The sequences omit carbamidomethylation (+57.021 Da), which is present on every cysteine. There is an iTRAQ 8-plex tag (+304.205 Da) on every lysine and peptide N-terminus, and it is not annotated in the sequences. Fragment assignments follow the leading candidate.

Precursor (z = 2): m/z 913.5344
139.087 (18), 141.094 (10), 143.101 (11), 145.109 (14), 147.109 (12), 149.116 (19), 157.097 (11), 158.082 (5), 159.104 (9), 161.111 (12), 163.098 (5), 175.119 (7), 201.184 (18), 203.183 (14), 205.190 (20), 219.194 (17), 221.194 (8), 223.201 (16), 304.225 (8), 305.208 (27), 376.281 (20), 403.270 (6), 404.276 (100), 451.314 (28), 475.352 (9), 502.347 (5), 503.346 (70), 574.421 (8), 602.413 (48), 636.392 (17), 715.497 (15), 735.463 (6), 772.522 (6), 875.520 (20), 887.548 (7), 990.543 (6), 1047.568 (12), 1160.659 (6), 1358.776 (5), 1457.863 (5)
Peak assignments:
VG internal 157.10
cleaved tag 305.21
a1+ 376.28
b1+ 404.28
y1+ 451.31
a2+ 475.35
b2+ 503.35
a3+ 574.42
b3+ 602.41
y3+ 636.39
b4+ 715.50
y4+ 735.46
b5+ 772.52
y6-CH4SO+ 875.52
b6+ 887.55
y7-CH4SO+ 990.54
y8-CH4SO+ 1047.57
y11-CH4SO+ 1358.78
Possible sequences:
- VVVIGN[Deamidated]GM[Oxidation]VGQK, confident
PTMs: deamidation on N6 and oxidation on M8
Chemical formula: C66[13C]14H140N20[15N]2O23S
Calculated mass: 1825.0593 Da
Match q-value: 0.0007
Order taken from the database: G7-M8, G10-Q11

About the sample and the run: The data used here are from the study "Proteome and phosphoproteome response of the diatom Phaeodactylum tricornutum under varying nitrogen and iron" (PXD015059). Sample organism: Phaeodactylum tricornutum. The sample: material: cells. Peptides were generated by digestion with trypsin. The mass spectrometer used for acquisition was LTQ Orbitrap Velos.